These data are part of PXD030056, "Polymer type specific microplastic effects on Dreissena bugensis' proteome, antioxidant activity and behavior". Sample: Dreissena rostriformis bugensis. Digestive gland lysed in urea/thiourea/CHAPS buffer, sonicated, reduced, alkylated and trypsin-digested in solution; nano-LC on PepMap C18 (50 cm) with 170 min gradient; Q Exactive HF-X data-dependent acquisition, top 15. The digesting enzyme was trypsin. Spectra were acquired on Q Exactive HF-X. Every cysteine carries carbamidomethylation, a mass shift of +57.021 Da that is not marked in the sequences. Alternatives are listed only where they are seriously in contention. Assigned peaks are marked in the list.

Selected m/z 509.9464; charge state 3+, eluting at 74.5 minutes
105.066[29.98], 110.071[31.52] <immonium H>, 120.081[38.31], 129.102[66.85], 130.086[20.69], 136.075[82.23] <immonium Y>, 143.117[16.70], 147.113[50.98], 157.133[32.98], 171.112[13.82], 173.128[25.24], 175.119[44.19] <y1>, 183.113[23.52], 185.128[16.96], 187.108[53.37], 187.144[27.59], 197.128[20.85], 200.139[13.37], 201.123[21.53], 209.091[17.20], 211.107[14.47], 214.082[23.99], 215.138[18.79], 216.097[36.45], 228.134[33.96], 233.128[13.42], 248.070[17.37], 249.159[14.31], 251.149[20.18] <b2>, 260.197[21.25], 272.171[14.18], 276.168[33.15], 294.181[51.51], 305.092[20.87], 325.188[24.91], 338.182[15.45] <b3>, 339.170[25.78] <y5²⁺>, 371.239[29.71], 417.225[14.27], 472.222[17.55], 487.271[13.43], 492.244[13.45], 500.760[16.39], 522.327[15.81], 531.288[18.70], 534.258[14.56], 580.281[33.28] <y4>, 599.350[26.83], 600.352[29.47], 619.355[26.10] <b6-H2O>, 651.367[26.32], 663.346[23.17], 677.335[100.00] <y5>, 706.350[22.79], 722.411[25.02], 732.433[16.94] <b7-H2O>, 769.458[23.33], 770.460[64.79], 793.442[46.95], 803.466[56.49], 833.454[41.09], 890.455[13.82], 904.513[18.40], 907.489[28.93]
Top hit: IHSIVSLTPYQNR [0.99]
Mods: none
Calculated monoisotopic mass: 1526.8205 Da
Error: -2.1 ppm
Intensity explained: 22%
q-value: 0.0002
Protein: Replication protein A subunit (DPMN_100149, A0A9D4LGS7)
Location: 178-190
Neutral mass: 1526.817 Da
Probably mixed in: LNAAEYVIK, charge 2, m/z 510.79; its peaks: y1 147.113, b2 228.134, y2 260.197, y4 522.327, y5 651.367, y6 722.411, y7 793.442, y8 907.489